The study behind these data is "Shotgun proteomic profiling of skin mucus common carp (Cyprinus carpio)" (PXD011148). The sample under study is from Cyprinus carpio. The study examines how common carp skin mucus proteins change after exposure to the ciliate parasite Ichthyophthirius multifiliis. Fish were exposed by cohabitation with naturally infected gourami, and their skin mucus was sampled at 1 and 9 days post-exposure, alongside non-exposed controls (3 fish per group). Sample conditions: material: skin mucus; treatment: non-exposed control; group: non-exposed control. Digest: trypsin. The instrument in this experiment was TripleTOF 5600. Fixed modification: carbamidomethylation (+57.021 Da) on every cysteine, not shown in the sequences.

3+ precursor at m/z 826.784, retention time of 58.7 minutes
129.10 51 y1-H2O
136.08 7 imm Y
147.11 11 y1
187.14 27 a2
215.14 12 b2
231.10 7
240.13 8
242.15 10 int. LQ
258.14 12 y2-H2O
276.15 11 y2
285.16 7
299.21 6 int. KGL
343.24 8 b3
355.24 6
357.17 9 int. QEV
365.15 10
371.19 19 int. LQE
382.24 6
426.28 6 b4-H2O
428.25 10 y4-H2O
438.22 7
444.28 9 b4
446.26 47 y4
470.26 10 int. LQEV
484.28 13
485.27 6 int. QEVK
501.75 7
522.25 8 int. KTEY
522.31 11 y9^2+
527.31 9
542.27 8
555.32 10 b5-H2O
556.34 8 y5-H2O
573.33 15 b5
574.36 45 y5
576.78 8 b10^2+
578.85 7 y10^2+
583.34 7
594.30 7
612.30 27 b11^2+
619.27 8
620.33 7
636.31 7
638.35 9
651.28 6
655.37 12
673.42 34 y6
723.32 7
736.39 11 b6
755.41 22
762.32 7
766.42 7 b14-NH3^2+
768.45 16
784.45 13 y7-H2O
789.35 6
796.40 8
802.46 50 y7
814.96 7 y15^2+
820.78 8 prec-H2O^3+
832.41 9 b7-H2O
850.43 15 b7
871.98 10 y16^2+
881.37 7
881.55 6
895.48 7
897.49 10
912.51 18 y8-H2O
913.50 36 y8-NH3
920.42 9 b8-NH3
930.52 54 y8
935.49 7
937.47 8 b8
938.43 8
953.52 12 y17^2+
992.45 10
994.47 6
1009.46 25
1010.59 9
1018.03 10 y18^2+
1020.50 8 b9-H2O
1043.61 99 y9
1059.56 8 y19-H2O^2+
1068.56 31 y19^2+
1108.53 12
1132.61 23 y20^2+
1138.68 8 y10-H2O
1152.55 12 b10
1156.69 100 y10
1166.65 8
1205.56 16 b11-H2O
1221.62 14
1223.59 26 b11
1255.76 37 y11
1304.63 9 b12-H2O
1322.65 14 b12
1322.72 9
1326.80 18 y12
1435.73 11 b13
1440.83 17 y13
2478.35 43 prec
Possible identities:
* TLKTEYNSTNAVLLQEVKGLEK [99%]
PTMs: none
Molecular formula: C109H184N28O37
Calculated mass: 2477.3377 Da
Matched intensity: 77%
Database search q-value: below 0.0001
Residues whose order the peaks leave open: T1-L2, G19-L20